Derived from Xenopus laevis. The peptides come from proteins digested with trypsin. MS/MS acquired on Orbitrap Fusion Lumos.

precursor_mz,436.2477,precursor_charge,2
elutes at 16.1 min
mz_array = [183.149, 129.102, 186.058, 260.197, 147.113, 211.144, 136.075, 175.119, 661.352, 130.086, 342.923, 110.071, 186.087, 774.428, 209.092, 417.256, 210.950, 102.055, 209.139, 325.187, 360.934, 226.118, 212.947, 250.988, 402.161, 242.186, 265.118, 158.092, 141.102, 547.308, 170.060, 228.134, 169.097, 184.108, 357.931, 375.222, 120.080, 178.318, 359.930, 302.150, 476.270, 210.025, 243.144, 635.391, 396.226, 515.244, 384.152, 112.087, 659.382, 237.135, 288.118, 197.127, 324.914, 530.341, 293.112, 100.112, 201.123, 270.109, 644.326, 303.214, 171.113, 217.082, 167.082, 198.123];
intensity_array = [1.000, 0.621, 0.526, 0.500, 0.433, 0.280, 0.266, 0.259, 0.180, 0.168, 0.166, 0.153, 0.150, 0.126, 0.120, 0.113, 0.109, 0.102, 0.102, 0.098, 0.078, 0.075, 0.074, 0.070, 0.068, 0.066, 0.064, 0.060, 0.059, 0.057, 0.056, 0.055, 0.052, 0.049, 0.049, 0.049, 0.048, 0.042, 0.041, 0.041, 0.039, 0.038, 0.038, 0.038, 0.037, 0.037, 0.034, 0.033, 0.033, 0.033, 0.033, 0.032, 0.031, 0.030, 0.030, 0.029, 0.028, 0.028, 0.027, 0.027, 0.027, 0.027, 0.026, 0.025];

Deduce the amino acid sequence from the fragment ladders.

Precursor record: m/z 436.2477 | charge 2+ | neutral mass 870.481 Da.

Series: y; read from: C-terminus; start: water plus a proton (19.018):
y1 147.113: +128.095 = K
y2 260.197: +113.084 = L/I
y3 375.222: +115.025 = D
y4 476.270: +101.048 = T
y5 547.308: +71.038 = A
y6 661.352: +114.044 = N
y7 774.428: +113.076 = L/I
Whole peptide (MH+) minus the last y ion: 97.06 = P

b series, reading in from the N-terminus, initial value a proton (1.007):
b2 211.144: +210.137 = maybe L/I + P; order not shown
b3 325.187: +114.043 = N
b4 396.226: +71.039 = A

PLNATDLK, calculated mass 870.481 Da, is the peptide that was matched. These steps cannot tell L from I.

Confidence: near certain
Identified fragments: 183.149 a2+, 129.102 y1-H2O+, 260.197 y2+, 147.113 y1+, 211.144 b2+, 661.352 y6+, 130.086 y1-NH3+, 186.087 internal NA, 774.428 y7+, 325.187 b3+, 402.161 internal NATD, 242.186 y2-H2O+, 158.092 internal NA-CO, 547.308 y5+, 228.134 internal LN, 375.222 y3+, 476.270 y4+, 396.226 b4+, 288.118 internal ATD, 270.109 internal ATD-H2O, 644.326 y6-NH3+, 217.082 internal TD